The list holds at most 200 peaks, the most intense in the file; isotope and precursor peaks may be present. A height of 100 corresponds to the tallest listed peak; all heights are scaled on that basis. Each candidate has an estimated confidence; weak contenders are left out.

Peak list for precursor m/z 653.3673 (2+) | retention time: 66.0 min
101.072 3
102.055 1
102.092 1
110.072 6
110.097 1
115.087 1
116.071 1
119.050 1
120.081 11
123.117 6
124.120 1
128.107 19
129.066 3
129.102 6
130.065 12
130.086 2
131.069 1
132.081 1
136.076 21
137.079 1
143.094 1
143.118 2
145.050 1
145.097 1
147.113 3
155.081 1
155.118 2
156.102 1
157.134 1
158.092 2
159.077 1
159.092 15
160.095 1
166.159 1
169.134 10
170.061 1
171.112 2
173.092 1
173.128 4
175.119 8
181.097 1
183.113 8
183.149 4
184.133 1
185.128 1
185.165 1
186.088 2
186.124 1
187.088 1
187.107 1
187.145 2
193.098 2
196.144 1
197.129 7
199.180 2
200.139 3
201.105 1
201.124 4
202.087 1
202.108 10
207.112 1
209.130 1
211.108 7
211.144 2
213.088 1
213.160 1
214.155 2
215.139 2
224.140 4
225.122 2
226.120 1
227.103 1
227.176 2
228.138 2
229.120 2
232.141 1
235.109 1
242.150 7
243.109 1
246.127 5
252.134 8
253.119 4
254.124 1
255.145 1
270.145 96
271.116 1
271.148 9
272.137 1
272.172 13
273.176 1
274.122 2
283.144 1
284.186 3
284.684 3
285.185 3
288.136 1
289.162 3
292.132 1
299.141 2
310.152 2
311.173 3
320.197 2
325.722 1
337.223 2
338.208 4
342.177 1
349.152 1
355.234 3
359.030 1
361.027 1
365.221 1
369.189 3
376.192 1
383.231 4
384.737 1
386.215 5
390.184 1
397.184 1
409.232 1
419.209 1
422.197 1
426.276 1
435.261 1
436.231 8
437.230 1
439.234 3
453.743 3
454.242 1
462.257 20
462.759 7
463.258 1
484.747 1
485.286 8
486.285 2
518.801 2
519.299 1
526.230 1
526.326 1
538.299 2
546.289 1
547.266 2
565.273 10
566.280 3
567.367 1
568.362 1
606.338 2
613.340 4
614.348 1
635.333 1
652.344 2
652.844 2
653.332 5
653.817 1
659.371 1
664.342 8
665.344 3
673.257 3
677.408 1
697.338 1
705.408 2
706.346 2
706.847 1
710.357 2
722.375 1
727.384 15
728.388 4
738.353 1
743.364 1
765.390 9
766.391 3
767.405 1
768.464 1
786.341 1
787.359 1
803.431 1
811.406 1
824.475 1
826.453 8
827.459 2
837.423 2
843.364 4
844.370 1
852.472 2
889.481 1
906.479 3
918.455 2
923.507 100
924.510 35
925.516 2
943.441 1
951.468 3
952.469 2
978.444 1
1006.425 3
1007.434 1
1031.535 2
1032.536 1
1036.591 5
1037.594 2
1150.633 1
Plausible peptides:
#1 (ac)-LNIPVNQVNPR | 80%
#2 another sequence or form | 20%
Labelled peaks:
- 101.072: immonium Q
- 128.107: a1
- 156.102: b1
- 158.092: y1-17
- 169.134: int. PV-28
- 175.119: y1
- 183.149: int. IP-28
- 197.129: int. PV
- 211.144: int. IP
- 242.150: a2
- 243.109: int. NQ
- 252.134: b2-18
- 253.119: b2-17
- 254.124: b2-17+i
- 255.145: y2-17
- 270.145: b2
- 271.148: b2+i
- 272.172: y2
- 273.176: y2+i
- 311.173: int. PVN
- 342.177: int. VNQ
- 355.234: a3
- 365.221: b3-18
- 369.189: y3-17
- 383.231: b3
- 386.215: y3
- 439.234: int. PVNQ
- 453.743: y8-17(2+)
- 454.242: y8-17(2+)+i
- 462.257: y8(2+)
- 462.759: y8(2+)+i
- 463.258: y8(2+)+2i
- 485.286: y4
- 486.285: y4+i
- 518.801: y9(2+)
- 519.299: y9(2+)+i
- 538.299: int. PVNQV
- 613.340: y5
- 614.348: y5+i
- 652.344: int. PVNQVN
- 710.357: y6-17
- 727.384: y6
- 728.388: y6+i
- 826.453: y7
- 827.459: y7+i
- 906.479: y8-17
- 923.507: y8
- 924.510: y8+i
- 925.516: y8+2i
- 1036.591: y9
- 1037.594: y9+i
- 1150.633: y10

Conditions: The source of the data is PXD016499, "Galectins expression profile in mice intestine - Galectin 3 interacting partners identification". The sample comes from Mus musculus. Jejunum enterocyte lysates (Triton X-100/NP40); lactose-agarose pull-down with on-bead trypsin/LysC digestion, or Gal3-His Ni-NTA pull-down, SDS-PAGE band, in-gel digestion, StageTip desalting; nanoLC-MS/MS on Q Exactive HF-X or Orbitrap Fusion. The sample: strain: C57BL/6; material: jejunum enterocytes. For digestion, trypsin was used. Frag. method: HCD.